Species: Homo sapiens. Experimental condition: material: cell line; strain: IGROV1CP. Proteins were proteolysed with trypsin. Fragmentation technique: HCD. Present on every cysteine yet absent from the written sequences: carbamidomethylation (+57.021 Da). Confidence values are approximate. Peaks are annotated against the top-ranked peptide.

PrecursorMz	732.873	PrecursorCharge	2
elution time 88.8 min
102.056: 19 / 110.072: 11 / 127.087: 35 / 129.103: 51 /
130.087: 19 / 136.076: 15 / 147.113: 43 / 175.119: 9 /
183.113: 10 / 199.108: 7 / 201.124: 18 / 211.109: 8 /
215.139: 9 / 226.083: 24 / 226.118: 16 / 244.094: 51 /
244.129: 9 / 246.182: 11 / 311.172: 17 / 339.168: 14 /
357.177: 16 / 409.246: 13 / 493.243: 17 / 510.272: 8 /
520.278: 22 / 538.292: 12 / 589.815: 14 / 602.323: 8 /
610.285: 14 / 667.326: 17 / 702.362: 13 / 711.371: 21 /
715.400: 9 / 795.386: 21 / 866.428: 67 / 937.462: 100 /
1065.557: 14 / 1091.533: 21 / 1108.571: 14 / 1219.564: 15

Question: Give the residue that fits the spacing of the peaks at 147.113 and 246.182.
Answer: Gap: 99.069 | Match: valine (V) | Residue mass: 99.068

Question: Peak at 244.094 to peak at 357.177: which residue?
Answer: Taking the difference yields 113.083, in agreement with leucine or isoleucine (L/I), residue mass 113.084.

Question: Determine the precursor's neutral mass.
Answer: 1463.731 Da. Working: subtract the proton mass 1.00728 from the m/z, then multiply by 2.

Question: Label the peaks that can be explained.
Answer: y8 937.46 | y7 866.43 | y1-H2O 129.10 | b2 244.09 | y1 147.11 | b2-H2O 226.08 | y4-H2O 520.28 | y6 795.39 | y9-NH3 1091.53 | a1 102.06 | y1-NH3 130.09 | y5 667.33 | b3 357.18 | imm Y 136.08 | b10 1219.56 | y9 1108.57 | b10^2 610.29 | b3-H2O 339.17 | y3 409.25 | y4 538.29 | y2 246.18 | b4-H2O 510.27 | y10-H2O^2 602.32

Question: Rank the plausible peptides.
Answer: ENLK[+43.0058]AAQEEYVK, 0.95

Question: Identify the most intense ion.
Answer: Peak at m/z 937.462, assigned y8: the last 8 residues (AAQEEYVK), charge 1+.